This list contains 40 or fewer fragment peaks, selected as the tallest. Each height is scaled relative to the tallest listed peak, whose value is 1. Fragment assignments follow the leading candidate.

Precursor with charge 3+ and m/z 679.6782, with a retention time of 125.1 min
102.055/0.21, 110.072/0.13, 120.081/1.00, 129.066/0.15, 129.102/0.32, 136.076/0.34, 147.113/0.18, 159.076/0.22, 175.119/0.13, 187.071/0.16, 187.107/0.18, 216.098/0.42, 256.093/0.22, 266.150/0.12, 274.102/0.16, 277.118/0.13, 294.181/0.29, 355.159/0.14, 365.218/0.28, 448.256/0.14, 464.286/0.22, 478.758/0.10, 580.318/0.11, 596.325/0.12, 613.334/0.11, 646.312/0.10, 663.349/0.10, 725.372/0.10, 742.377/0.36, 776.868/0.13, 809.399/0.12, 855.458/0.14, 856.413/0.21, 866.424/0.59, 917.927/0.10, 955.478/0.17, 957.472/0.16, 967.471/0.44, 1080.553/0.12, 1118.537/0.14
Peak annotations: y1 +K = 147.113, y2 +F = 294.181, y4 +GI = 464.286, y7 +ETD = 809.399, y8 +G = 866.424, y9 +T = 967.471, y10 +L = 1080.553, b2 +TN = 216.098, b9 = 957.472, y1-H2O = 129.102, b7-H2O = 663.349, internal TG = 159.076, internal GE = 187.071, internal TDG-H2O = 256.093, internal PPA = 266.150, internal TDG = 274.102, internal FE = 277.118, internal PPAV = 365.218, internal PPAVTF = 613.334, immonium E = 102.055, immonium F = 120.081
Match: TNPPAVTFELTGETDGIFK
Conf.: 99%
Other candidates: none found
PTMs: none; Chemical formula: C92H141N21O31; Monoisotopic mass: 2036.0102 Da; Precursor error: +1.2 ppm; Matched intensity: 65%; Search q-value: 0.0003; Source protein: Cadherin-17 (Cdh17, Q9R100); Protein positions: 52-70; Taxon: Mus musculus; Measured neutral mass: 2036.013 Da; Residues the ladder does not order: T1-N2, P3-E9, E13-D15, G16-I17

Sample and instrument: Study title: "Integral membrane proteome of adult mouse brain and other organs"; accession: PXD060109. This one is from Mus musculus. Conditions of this sample: genotype: wild type; material: intestine; extract: integral membrane fraction (carbonate-extracted); time: adult. Digestion enzyme: trypsin.